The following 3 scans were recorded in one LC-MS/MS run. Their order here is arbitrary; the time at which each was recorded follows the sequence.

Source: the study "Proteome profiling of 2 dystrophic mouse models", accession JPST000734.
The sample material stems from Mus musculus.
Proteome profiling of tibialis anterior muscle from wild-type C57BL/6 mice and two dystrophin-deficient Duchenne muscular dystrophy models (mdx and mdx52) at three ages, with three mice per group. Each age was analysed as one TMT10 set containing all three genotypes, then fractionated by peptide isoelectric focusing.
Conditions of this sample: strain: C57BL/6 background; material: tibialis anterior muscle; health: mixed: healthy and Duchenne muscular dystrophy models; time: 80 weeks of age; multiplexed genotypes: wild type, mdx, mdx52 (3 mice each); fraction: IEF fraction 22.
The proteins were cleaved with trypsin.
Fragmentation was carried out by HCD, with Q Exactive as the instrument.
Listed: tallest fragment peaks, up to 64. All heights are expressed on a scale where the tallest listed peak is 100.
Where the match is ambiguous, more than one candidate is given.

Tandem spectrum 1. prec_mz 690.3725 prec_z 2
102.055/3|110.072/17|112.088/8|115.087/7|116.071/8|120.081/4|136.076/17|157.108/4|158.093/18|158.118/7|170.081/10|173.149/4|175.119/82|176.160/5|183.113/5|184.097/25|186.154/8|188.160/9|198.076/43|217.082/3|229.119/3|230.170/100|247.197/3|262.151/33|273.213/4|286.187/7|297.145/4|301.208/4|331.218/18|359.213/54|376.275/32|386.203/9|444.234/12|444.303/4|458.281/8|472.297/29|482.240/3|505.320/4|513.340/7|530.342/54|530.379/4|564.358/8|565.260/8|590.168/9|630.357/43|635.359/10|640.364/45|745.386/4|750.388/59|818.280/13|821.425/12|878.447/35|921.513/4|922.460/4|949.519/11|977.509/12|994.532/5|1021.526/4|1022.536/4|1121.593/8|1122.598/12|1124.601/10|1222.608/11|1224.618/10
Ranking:
  [TMT6plex]-ELYDAGVK[Succinyl]R, 0.90
Peak identities:
102.055,imm E
112.088,imm R-17
136.076,imm Y
157.108,y1-18
158.093,y1-17
175.119,y1
230.170,tag ion
331.218,a1
359.213,b1
386.203,y2-17
444.303,a2
472.297,b2
630.357,y5
635.359,b3
745.386,y6
750.388,b4
821.425,b5
878.447,b6
949.519,a7
977.509,b7
1021.526,y8
1022.536,y8+i
RT: 35.2 min

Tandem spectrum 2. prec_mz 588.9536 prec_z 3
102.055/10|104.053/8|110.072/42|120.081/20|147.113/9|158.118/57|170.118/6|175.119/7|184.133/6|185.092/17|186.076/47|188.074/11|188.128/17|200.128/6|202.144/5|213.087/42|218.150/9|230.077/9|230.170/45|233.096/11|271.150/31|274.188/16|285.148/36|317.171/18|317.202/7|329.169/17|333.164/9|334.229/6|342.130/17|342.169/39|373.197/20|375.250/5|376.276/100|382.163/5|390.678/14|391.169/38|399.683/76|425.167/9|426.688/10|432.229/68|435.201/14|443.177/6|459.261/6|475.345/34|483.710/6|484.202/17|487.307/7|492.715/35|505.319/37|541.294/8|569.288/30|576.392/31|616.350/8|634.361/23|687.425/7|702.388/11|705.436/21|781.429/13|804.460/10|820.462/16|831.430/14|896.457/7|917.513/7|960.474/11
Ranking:
  [TMT6plex]-SDHNDADFEEK[TMT6plex], 0.99
Peak identities:
102.055,imm E
110.072,imm H
120.081,imm F
230.077,internal-ND
230.170,tag ion
285.148,b3^2
317.202,b1
333.164,b4-18^2
342.169,b4^2
376.276,y1
390.678,b5-18^2
391.169,b5-17^2
399.683,b5^2
426.688,b6-17^2
432.229,b2
435.201,b6^2
483.710,b7-18^2
484.202,b7-17^2
487.307,y2-18
492.715,b7^2
505.319,y2
541.294,a3
569.288,b3
616.350,y3-18
634.361,y3
781.429,y4
896.457,y5
RT: 23.0 min

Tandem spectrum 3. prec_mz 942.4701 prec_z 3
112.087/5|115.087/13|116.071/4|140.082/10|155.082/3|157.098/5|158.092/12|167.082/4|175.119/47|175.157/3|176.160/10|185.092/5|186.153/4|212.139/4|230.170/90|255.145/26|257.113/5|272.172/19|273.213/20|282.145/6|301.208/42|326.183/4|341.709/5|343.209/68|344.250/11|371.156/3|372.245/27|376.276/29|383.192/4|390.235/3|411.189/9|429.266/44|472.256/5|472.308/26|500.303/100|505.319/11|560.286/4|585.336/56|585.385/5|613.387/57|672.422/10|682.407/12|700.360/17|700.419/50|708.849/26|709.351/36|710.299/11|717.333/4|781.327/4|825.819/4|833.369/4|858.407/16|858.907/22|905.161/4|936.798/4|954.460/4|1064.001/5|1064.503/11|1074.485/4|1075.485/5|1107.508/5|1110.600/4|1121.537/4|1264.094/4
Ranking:
  [TMT6plex]-AAGAISPPSEPSDAITC[Carbamidomethyl]RDDLEAPR, 0.99
Peak identities:
112.087,imm R-17
157.098,internal-SP-28
158.092,y1-17
167.082,internal-SP-18
175.119,y1
185.092,internal-SP
230.170,tag ion
255.145,y2-17
272.172,y2
273.213,a1
282.145,internal-SPP
301.208,b1
326.183,y3-17
343.209,y3
344.250,a2
371.156,internal-PSDA
372.245,b2
411.189,internal-PPSE
429.266,b3
472.256,y4
472.308,a4
500.303,b4
585.336,y5
613.387,b5
672.422,a6
682.407,b6-18
700.360,y6
700.419,b6
708.849,y12^2
709.351,y12^2+i
858.407,y15^2
858.907,y15^2+i
936.798,parent-17^3
954.460,y8-17
1110.600,b10
RT: 40.3 min